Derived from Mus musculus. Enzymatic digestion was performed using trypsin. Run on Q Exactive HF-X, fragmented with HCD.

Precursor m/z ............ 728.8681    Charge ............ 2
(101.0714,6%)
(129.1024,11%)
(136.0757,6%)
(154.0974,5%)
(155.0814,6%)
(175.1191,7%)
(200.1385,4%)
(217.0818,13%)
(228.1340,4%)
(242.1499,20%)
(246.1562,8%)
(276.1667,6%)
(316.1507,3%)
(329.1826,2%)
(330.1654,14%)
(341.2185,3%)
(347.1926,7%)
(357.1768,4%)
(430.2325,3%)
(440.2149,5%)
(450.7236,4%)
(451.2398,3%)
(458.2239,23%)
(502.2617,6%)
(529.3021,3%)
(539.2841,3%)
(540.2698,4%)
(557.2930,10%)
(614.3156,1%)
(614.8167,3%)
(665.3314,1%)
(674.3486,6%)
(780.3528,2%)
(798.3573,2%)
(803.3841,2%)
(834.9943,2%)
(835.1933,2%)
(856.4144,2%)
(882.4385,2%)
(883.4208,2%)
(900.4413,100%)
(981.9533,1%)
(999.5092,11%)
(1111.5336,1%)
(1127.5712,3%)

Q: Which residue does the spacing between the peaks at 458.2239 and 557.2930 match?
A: The gap equals 99.0691 and corresponds to valine (V), which has a residue mass of 99.0684.

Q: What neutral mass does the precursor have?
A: The neutral mass is 1455.722 Da, from (m/z − 1.00728) × 2.

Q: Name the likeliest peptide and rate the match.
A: TDLQVPETAPETR
Estimated probability: 99%

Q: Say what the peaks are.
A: 175.1191 = y1 +R, 276.1667 = y2 +T, 502.2617 = y4 +PE, 674.3486 = y6 +TA, 803.3841 = y7 +E, 900.4413 = y8 +P, 450.7236 = y8^2, 999.5092 = y9 +V, 1127.5712 = y10 +Q, 217.0818 = b2 +TD, 330.1654 = b3 +L, 458.2239 = b4 +Q, 557.2930 = b5 +V, 882.4385 = y8-H2O, 883.4208 = y8-NH3, 440.2149 = b4-H2O, 539.2841 = b5-H2O, 540.2698 = b5-NH3, 430.2325 = a4, 200.1385 = internal QV-CO, 228.1340 = internal QV, 242.1499 = internal LQ, 341.2185 = internal LQV, 357.1768 = internal DLQ, 101.0714 = imm(Q)

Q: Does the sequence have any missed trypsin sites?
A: No missed sites.

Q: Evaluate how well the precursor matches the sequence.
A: The theoretical value, m/z 728.8675, yields a relative error of +0.8 ppm.

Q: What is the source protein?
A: Telomere-associated protein RIF1 (Rif1, Q6PR54), residues 1739 to 1751.